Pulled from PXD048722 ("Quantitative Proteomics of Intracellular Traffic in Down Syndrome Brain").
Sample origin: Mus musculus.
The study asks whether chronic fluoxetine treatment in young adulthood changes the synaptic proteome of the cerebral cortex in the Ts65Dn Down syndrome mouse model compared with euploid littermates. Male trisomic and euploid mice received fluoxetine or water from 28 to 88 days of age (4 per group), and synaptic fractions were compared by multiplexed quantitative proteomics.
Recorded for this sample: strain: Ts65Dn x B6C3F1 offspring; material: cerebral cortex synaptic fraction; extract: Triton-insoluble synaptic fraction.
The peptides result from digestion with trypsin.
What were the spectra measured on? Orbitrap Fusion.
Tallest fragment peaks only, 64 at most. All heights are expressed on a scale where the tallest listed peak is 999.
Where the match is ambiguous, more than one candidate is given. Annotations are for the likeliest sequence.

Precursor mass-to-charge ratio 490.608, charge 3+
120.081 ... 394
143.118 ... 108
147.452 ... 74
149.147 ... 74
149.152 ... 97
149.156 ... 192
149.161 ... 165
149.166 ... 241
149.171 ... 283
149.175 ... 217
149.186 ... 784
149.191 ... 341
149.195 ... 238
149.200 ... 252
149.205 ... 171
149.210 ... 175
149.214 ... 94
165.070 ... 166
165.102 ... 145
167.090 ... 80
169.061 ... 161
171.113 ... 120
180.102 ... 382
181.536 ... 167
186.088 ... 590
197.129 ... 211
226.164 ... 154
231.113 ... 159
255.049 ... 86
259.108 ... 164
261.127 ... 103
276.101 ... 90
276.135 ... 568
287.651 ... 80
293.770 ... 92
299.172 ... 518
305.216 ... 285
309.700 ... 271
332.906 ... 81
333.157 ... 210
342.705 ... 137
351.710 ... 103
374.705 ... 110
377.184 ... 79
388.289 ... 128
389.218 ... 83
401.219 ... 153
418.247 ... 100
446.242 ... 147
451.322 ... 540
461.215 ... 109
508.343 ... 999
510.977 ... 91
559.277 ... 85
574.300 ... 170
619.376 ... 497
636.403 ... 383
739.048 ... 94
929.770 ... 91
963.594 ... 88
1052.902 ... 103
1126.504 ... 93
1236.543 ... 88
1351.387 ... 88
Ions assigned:
- y1+, 451.322
- y1++, 226.164
- y2+, 508.343
- y3+, 636.403
- b2+, 171.113
- b3+, 299.172
- b4+, 446.242
- b5+, 574.300
- y3-NH3+, 619.376
- a2+, 143.118
- a4+, 418.247
- GQF internal, 333.157
- FQL internal, 389.218
- GQFQ internal, 461.215
- imm F, 120.081
- whole tag, 305.216
Best hit: IGQFQLM(+15.99)QGK(+304.21)
Conf.: confident, 99%
Theoretical neutral mass: 1468.8033 Da
Explained intensity: 36%
Cleavages seen: 7 of 9
Protein match: Isovaleryl-CoA dehydrogenase, mitochondrial (Ivd, Q9JHI5)
Location: 317-326
Protein's organism: Mus musculus
Precursor neutral mass: 1468.802 Da